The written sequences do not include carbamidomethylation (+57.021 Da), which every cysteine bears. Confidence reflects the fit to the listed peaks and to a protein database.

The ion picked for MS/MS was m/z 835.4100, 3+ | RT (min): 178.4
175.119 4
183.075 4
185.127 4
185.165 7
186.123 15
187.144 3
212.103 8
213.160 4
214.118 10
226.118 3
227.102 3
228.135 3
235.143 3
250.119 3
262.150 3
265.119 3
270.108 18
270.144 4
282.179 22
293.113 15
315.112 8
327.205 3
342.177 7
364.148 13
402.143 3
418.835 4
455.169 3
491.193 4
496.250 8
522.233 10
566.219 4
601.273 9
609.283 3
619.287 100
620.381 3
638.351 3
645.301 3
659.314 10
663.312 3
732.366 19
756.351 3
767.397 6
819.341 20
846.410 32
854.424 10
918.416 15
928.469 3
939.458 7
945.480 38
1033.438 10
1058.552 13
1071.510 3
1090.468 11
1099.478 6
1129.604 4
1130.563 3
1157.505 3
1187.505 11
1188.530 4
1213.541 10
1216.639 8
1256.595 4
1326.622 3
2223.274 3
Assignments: 522.233 = y(5), 619.287 = y(6), 732.366 = y(7), 846.410 = y(8), 945.480 = y(9), 1058.552 = y(10), 1129.604 = y(11), 1216.639 = y(12), 854.424 = b(7), 609.283 = b(10)++, 601.273 = y(6)-H2O, 928.469 = y(9)-NH3, 226.118 = b(2)-NH3, 185.127 = int AI, 185.165 = int IV-CO, 186.123 = int VN-CO, 213.160 = int IV, 214.118 = int VN, 228.135 = int NL, 265.119 = int YE-CO, 293.113 = int YE, 315.112 = int PGC, 327.205 = int IVN, 364.148 = int YEA, 402.143 = int PGCS
Likeliest peptide: NKHEM[Oxidation]VVYEAASAIVNLPGCSAK
Posterior probability: 0.90
Competing matches: n/a
Theoretical neutral mass: 2503.2199 Da; Error: -4.7 ppm; Protein match: Coatomer subunit gamma-1 (COPG1, Q9Y678); Location: 261-283; Organism: Homo sapiens; Residues whose order the peaks leave open: N1-V7, Y8-A10, G19-K23

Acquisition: Sample organism: Homo sapiens. Recorded for this sample: material: eutopic endometrial stromal cells; clinical group: control (no endometriosis); method: SILAC spike-in standard, Q Exactive LC-MS/MS. Protease: trypsin. Note that fragmentation was by HCD.